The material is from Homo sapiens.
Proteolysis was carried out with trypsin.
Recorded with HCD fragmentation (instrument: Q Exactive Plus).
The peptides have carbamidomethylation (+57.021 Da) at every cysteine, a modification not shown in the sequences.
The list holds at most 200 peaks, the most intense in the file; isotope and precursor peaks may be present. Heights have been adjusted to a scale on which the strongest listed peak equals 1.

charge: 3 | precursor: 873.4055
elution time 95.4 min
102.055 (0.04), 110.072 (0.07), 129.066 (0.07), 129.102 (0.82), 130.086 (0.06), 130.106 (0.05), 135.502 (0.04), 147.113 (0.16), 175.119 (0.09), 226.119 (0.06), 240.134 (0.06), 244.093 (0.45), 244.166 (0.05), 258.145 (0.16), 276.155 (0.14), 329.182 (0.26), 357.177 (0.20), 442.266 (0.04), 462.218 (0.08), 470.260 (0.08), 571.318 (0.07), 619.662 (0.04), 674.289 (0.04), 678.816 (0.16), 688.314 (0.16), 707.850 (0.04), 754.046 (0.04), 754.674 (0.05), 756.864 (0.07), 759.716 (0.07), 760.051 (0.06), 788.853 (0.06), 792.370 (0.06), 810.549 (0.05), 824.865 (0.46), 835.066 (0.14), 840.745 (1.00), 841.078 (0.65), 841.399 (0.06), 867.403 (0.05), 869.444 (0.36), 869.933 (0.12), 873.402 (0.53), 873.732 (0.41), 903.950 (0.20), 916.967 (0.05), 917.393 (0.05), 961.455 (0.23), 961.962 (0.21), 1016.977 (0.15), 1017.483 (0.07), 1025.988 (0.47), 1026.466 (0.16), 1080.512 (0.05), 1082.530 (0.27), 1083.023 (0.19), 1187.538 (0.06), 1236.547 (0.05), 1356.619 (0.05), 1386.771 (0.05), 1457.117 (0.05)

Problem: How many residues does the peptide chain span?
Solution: 23 residues.

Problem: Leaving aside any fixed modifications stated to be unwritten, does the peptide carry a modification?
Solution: Yes, it bears phosphorylation on S8.

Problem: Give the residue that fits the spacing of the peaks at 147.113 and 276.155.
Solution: Taking the difference yields 129.042, in agreement with glutamate (E), residue mass 129.043.

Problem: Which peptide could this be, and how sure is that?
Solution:
* AGDLLEDS(ph)PKRPKEAENPEGEEK, probability 99%

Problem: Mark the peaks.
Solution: 102.055 = immonium E; 129.066 = b2; 129.102 = y1-H2O; 130.086 = y1-NH3; 130.106 = y1-H2O iso1; 147.113 = y1; 244.093 = b3; 258.145 = y2-H2O; 276.155 = y2; 329.182 = a4; 357.177 = b4; 442.266 = a5; 462.218 = y4; 470.260 = b5; 678.816 = y12^2; 688.314 = y6; 756.864 = y13^2; 792.370 = y20^3; 840.745 = parent-H3PO4^3; 841.078 = parent-H3PO4^3 iso1; 867.403 = parent-H2O^3; 869.444 = y15^2; 873.402 = parent^3; 873.732 = parent^3 iso1; 903.950 = y16-H3PO4^2; 916.967 = b17-H3PO4^2; 1025.988 = y18-H3PO4^2; 1082.530 = y19-H3PO4^2; 1083.023 = y19-H3PO4^2 iso1; 1236.547 = b22^2; 1356.619 = y12